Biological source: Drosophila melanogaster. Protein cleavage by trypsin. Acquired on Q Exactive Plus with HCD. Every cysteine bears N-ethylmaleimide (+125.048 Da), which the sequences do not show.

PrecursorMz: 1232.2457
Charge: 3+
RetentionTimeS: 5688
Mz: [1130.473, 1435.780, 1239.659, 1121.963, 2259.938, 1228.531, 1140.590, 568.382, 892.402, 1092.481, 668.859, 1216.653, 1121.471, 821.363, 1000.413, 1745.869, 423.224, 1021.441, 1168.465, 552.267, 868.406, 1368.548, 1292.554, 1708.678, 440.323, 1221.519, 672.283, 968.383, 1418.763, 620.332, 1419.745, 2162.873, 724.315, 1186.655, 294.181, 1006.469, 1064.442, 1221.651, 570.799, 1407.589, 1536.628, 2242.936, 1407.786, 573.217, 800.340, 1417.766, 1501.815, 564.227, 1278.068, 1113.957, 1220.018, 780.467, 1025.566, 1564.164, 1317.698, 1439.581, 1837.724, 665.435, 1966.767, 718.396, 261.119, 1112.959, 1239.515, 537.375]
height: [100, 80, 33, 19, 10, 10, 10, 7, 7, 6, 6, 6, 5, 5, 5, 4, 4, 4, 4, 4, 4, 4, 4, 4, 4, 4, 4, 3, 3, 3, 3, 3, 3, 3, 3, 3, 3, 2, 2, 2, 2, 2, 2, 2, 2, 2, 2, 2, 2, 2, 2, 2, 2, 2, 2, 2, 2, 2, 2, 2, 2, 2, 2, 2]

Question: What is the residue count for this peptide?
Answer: Residues: 35.

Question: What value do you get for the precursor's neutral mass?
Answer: It is 3693.715 Da, since (m/z − 1.00728) × 3 gives that value.

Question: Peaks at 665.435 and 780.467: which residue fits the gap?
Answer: A difference of 115.032 is observed; it matches aspartate (D), residue mass 115.027.

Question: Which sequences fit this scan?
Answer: KVIVQPDSSADVPVPPVEEGDEDAEAEAKESTDQN (confidence 99%)

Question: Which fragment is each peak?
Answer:
- 1130.473: y21++
- 1435.780: b14
- 1239.659: b12
- 1121.963: y21-NH3++
- 2259.938: y21
- 1228.531: y23++
- 1140.590: b11
- 568.382: b5
- 892.402: y8
- 1092.481: y10
- 668.859: b13++
- 1121.471: y21-H2O++
- 821.363: y7
- 423.224: PPVE internal
- 1021.441: y9
- 552.267: PPVEE internal
- 1292.554: y12
- 1708.678: y16
- 440.323: b4
- 1221.519: y11
- 1418.763: b14-NH3
- 620.332: b12++
- 2162.873: y20
- 294.181: PVP internal
- 1221.651: b12-H2O
- 570.799: b11++
- 1407.589: y13
- 1536.628: y14
- 1407.786: a14
- 573.217: PDSSAD internal
- 1417.766: b14-H2O
- 564.227: y5
- 1278.068: y24++
- 1220.018: y23-NH3++
- 780.467: b7
- 1025.566: b10
- 1564.164: y30++
- 1837.724: y17
- 665.435: b6
- 1966.767: y18
- 718.396: b14++
- 261.119: y2